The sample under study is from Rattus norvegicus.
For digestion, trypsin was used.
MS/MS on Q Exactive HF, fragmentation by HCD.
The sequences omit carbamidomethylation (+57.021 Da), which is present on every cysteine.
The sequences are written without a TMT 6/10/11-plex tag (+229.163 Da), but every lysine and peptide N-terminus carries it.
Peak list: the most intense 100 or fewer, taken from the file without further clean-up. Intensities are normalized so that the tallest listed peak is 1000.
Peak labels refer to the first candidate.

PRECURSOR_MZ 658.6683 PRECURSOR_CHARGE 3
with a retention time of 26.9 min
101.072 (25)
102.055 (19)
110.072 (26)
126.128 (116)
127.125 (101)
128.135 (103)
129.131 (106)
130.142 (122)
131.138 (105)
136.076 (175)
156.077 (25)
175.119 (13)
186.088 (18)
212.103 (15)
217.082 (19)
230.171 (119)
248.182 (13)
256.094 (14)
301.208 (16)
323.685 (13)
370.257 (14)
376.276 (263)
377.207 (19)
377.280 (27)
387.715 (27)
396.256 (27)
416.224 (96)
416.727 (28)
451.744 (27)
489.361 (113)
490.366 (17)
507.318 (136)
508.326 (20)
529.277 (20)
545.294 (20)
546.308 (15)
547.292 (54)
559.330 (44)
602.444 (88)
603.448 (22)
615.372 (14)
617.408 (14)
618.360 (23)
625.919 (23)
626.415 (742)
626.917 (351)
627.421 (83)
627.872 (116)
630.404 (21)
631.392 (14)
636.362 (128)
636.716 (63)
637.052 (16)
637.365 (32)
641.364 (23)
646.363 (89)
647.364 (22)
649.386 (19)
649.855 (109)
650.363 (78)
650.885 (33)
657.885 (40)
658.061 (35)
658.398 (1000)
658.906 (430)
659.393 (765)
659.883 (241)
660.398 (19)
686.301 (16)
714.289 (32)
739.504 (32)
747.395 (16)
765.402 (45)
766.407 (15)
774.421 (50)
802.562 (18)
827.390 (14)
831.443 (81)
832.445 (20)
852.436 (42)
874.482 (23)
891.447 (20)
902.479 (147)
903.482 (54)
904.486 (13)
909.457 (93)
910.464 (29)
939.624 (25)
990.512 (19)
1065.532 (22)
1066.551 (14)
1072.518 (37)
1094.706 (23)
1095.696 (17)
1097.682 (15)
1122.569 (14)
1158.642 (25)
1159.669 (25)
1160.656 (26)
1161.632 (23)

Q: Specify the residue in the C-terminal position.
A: Residue: lysine (K).

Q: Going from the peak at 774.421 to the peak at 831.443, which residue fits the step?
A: The match is glycine (G): gap 57.022, residue mass 57.021.

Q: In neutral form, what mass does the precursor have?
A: First m/z − 1.00728, then × 3: 1972.983 Da.

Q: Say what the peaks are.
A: 376.276 y1 | 507.318 y2 | 636.362 y3 | 765.402 y4 | 852.436 y5 | 909.457 y6 | 1072.518 y7 | 547.292 b3 | 646.363 b4 | 774.421 b5 | 831.443 b6 | 902.479 b7 | 1122.569 b9 | 747.395 y4-H2O | 891.447 y6-H2O | 874.482 a7 | 101.072 Q immonium | 102.055 E immonium | 136.076 Y immonium | 230.171 tag ion | 126.128 reporter | 127.125 reporter | 128.135 reporter | 129.131 reporter | 130.142 reporter | 131.138 reporter | 377.280 y1 13C | 508.326 y2 13C | 637.365 y3 13C | 647.364 b4 13C | 766.407 y4 13C | 832.445 b6 13C | 903.482 b7 13C | 904.486 b7 13C2 | 910.464 y6 13C

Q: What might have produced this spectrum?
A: ESTVQGAYGSEEMK, probability 0.99

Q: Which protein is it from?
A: General transcription factor IIE subunit 1 (Gtf2e1, A6IR94), residues 283 to 296.

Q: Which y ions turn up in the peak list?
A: y1, y2, y3, y4, y5, y6 and y7.

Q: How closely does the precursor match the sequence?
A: Compared with the calculated m/z (658.6679), the error amounts to +0.7 ppm.

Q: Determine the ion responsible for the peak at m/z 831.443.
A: Peak at m/z 831.443, assigned b6: the first 6 residues (ESTVQG), charge 1+.